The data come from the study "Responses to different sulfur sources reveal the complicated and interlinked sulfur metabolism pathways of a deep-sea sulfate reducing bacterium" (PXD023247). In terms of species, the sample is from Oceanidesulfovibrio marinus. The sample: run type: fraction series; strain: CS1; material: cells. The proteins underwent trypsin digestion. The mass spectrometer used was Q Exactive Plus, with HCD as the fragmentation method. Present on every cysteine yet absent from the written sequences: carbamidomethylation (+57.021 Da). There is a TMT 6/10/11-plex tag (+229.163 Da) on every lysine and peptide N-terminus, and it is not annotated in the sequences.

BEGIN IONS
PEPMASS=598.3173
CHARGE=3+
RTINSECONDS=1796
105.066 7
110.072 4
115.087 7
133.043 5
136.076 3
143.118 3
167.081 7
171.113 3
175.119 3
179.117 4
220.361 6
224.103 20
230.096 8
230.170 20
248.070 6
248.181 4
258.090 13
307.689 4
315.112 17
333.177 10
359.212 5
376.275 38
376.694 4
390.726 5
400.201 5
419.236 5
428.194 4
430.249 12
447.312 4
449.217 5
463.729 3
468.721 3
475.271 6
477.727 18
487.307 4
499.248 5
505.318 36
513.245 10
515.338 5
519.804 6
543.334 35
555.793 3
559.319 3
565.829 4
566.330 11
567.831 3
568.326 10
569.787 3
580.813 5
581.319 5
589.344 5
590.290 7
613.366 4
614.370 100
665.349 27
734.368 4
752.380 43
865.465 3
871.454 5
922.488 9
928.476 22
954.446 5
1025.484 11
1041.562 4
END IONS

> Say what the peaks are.
376.275 -> y1 +K | 505.318 -> y2 +E | 665.349 -> y3 +C | 333.177 -> y3^2 | 752.380 -> y4 +S | 376.694 -> y4^2 | 865.465 -> y5 +L | 922.488 -> y6 +G | 590.290 -> y8^2 +PC | 359.212 -> b1 +E | 430.249 -> b2 +A | 543.334 -> b3 +I | 614.370 -> b4 +A | 871.454 -> b6 +PC | 928.476 -> b7 +G | 1041.562 -> b8 +L | 487.307 -> y2-H2O | 734.368 -> y4-H2O | 515.338 -> a3 | 143.118 -> int(GL-CO) | 171.113 -> int(GL) | 230.096 -> int(PC-CO) | 248.070 -> int(SC) | 258.090 -> int(PC) | 315.112 -> int(PCG) | 428.194 -> int(PCGL) | 133.043 -> immonium C(cam) | 230.170 -> tag ion

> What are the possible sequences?
EAIAPCGLSCEK (confidence 0.99)

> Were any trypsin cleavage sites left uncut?
Missed sites: 0.